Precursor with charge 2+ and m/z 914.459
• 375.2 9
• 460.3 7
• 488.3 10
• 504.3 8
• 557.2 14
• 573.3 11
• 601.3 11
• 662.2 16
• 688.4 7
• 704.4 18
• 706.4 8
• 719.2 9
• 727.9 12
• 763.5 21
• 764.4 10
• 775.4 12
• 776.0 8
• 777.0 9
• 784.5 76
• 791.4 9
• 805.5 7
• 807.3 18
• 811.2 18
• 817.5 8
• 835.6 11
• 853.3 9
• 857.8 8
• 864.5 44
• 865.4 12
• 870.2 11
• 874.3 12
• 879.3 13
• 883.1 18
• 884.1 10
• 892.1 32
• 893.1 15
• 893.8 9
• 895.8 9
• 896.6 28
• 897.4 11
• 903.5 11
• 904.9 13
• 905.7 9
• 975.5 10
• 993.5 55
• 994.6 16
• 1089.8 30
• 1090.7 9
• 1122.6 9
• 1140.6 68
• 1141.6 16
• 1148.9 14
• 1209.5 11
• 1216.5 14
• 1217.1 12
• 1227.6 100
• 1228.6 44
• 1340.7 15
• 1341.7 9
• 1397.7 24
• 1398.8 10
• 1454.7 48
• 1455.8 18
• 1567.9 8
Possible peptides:
1. LFIGGLSFETTD[Carbamidomethyl]DSLR 35%
2. LFIGGLSFETTDD[Carbamidomethyl]SLR 35%
3. LFIGGLSFE[Carbamidomethyl]TTDDSLR 5%
These differ only in where the modification sits.
Measured neutral mass: 1826.903 Da
Matched peaks (best match): 375.2 (y3); 460.3 (a5); 488.3 (b5); 601.3 (b6); 662.2 (y5); 688.4 (b7); 727.9 (y13^2+); 763.5 (y6); 764.4 (y6 M+1); 784.5 (y14^2+); 817.5 (b8-H2O); 835.6 (b8); 864.5 (y7); 865.4 (y7 M+1); 975.5 (y8-H2O); 993.5 (y8); 994.6 (y8 M+1); 1140.6 (y9); 1141.6 (y9 M+1); 1227.6 (y10); 1228.6 (y10 M+1); 1340.7 (y11); 1341.7 (y11 M+1); 1397.7 (y12); 1398.8 (y12 M+1); 1454.7 (y13); 1455.8 (y13 M+1); 1567.9 (y14)

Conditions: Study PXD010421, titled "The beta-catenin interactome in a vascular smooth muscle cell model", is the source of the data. Species of origin: Rattus norvegicus. Conditions of this sample: strain: A10 (ATCC CRL-1476); material: aortic vascular smooth muscle cells; medium: high glucose DMEM with 10% fetal bovine serum; treatment: rabbit serum control pull-down; extract: immunoprecipitate eluate. Proteolytic enzyme: trypsin. For these measurements the instrument was LTQ Orbitrap Elite and fragmentation was done by CID. Fragment masses are of low resolution, good to about 0.5 m/z.